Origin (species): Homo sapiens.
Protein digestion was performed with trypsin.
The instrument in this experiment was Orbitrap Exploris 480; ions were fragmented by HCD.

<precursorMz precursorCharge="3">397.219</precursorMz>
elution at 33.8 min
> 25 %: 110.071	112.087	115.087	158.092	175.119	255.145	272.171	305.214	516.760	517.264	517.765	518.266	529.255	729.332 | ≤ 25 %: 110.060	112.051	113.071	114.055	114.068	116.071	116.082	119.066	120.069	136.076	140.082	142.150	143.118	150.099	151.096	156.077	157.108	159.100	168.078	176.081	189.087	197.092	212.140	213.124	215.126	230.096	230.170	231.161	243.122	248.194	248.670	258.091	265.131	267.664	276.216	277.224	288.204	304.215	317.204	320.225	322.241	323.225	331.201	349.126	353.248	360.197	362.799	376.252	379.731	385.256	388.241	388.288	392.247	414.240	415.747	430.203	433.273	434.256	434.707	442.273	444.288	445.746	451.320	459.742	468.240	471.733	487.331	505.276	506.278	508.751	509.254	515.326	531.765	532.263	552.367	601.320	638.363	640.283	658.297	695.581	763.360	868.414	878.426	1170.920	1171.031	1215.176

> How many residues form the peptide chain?
Residue count: 7.

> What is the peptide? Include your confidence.
1) [+304.2071]-RAEPC[+57.0215]PR | near certain, 99%

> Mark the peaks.
imm. R-NH3 112.087; y1-H2O 157.108; y1-NH3 158.092; y1 175.119; b1²⁺ 231.161; y2-NH3 255.145; y4²⁺ 265.131; y2 272.171; whole tag 305.214; b3²⁺ 331.201; b4²⁺ 379.731; b5²⁺ 459.742; b2-NH3 515.326; y4 529.255; y5-H2O 640.283; y5 658.297; y6 729.332

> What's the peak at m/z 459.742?
It is b5²⁺ at m/z 459.742: the first 5 residues (RAEPC), charge 2+.